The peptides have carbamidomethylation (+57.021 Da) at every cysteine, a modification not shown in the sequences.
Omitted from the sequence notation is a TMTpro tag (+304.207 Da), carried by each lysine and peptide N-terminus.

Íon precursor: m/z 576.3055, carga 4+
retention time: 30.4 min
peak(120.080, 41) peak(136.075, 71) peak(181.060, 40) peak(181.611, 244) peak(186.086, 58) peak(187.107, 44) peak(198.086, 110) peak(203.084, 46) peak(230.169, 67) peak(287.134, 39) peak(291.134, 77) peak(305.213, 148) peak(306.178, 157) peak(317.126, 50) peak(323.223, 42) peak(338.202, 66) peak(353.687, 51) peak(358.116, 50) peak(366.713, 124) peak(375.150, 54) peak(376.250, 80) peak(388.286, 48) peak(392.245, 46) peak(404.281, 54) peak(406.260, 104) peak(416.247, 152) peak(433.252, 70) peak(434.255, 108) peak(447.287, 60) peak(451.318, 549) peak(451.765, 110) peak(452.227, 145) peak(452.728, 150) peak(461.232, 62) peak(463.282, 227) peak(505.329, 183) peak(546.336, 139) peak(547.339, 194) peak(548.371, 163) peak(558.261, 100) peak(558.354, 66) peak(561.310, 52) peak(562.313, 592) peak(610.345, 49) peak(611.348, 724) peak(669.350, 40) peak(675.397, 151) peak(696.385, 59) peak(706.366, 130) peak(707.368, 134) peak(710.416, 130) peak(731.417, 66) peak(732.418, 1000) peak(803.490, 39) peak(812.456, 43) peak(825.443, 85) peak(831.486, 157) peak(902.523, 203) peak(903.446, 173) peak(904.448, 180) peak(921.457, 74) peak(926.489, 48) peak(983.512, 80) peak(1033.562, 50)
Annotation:
- 186.086: internal GQ
- 203.084: internal AM
- 287.134: internal GQT
- 305.213: whole tag
- 306.178: y2++
- 317.126: internal MGQ
- 375.150: internal TGTD
- 376.250: b1
- 447.287: b2
- 451.318: y1
- 562.313: b3
- 611.348: y2
- 675.397: b4
- 710.416: y3
- 732.418: b5
- 803.490: a6
- 825.443: y4
- 831.486: b6
- 902.523: b7
- 926.489: y5
- 983.512: y6
- 1033.562: b8
Proposed sequence: AADIGVAMGQTGTDVCK
P(correct): 0.99
Formula: C84[13C]14H166N22[15N]4O32S2; Monoisotopic mass: 2301.1954 Da; Intensity explained: 52%; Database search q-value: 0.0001; Organism: Homo sapiens; Precursor neutral mass: 2301.193 Da; Residues the ladder does not order: G9-T11

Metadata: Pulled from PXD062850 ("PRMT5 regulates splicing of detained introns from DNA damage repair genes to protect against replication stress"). Sample organism: Homo sapiens. Sample conditions: material: Merkel cell carcinoma cells. Protein cleavage by trypsin. Which instrument and fragmentation? Orbitrap Eclipse and HCD.